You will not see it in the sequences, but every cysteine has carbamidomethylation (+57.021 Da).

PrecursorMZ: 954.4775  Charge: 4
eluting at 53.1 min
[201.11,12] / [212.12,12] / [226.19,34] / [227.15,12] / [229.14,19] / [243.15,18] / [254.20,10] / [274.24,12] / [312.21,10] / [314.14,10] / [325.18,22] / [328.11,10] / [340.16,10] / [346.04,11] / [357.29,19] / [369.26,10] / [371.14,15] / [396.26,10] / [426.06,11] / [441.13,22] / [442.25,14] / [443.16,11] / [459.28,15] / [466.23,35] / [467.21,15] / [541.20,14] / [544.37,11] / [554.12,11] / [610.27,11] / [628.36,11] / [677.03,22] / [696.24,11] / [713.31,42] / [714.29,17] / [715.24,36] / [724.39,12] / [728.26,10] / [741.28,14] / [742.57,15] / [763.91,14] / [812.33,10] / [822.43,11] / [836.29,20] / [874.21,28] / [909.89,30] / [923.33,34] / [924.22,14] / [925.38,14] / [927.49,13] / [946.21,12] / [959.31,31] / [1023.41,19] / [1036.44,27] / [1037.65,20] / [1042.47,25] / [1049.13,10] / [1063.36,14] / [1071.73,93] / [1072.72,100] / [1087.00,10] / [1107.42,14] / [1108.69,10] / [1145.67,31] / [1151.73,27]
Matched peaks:
312.21 → y2 +HR
369.26 → y3 +G
466.23 → y4 +P
822.43 → y7 +NNK
1036.44 → y9 +TL
909.89 → y16(2+)
959.31 → y17(2+) +V
1071.73 → y19(2+) +PQ
201.11 → b2 +EA
314.14 → b3 +L
628.36 → b6 +EQG
741.28 → b7 +L
610.27 → b6-18
724.39 → b7-17 or y12(2+)
763.91 → y20(3+) or b16(2+)
1023.41 → y18(2+) or b10-18
467.21 → y4 isotope
Sequence: EALEQGLSNVENGGGAFPQVAGIEYTFTLNNKPGHR
How sure: 0.99
Modifications: none
Precursor error: +2.6 ppm
Backbone bonds with an ion: 12 of 35
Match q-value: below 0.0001
Taxon: Bacillus subtilis
Stretches of unproven order: E1-A2, E4-G6, S8-F17, P18-Q19, A21-F27, T28-L29, N30-K32, H35-R36

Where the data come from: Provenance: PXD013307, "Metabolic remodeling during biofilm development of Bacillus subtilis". The biological material was derived from Bacillus subtilis subsp. subtilis NCIB 3610 = ATCC 6051 = DSM 10. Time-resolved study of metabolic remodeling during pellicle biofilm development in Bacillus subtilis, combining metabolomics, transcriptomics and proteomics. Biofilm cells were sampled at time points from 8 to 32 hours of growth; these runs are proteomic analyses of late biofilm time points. Experimental condition: strain: NCIB 3610; material: pellicle biofilm cells; time: 28 h. The protein sample was treated with trypsin for digestion. MS/MS fragmentation: HCD. Fragment tolerance: 0.5 m/z.